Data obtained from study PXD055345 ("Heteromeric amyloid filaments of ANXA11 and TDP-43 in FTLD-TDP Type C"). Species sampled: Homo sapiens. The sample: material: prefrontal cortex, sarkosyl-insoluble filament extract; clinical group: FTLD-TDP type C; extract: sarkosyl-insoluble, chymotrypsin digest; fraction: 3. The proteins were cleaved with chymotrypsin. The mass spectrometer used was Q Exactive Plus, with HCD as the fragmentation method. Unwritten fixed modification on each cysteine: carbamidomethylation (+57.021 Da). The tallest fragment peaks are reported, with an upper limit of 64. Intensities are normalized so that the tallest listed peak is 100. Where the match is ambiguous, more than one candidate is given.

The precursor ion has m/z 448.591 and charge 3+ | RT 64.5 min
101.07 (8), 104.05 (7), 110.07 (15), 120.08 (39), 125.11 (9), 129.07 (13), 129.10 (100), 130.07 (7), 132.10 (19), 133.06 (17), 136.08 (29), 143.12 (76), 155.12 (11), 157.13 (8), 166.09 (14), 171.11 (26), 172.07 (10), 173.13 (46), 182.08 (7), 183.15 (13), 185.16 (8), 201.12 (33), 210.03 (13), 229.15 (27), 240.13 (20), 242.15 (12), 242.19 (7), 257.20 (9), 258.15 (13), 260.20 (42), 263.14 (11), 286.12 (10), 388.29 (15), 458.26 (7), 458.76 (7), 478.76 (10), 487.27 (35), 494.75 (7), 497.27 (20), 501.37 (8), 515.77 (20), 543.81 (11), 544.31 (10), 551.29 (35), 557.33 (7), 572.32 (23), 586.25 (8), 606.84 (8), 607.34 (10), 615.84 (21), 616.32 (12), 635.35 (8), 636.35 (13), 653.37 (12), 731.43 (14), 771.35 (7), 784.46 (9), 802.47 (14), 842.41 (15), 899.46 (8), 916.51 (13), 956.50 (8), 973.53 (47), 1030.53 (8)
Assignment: LSGIGNADDLKKL
Chance of being right: 99%
Modified residues: none | Elemental formula: C58H102N16O20 | Calculated monoisotopic mass: 1342.7456 Da | Backbone bonds with an ion: 11 of 12 | Species: Homo sapiens | Neutral mass: 1342.751 Da | Order not shown by the fragments: none
Matched peaks:
973.53 → y9
173.13 → a2
260.20 → y2
487.27 → y9 2+
201.12 → b2
572.32 → y11 2+
615.84 → y12 2+
240.13 → b3-H2O
132.10 → y1
388.29 → y3
802.47 → y7
731.43 → y6
916.51 → y8
258.15 → b3
543.81 → y10 2+
478.76 → y9-NH3 2+
784.46 → y7-H2O
956.50 → y9-NH3
606.84 → b12 2+
501.37 → y4
458.76 → y8 2+
242.19 → y2-H2O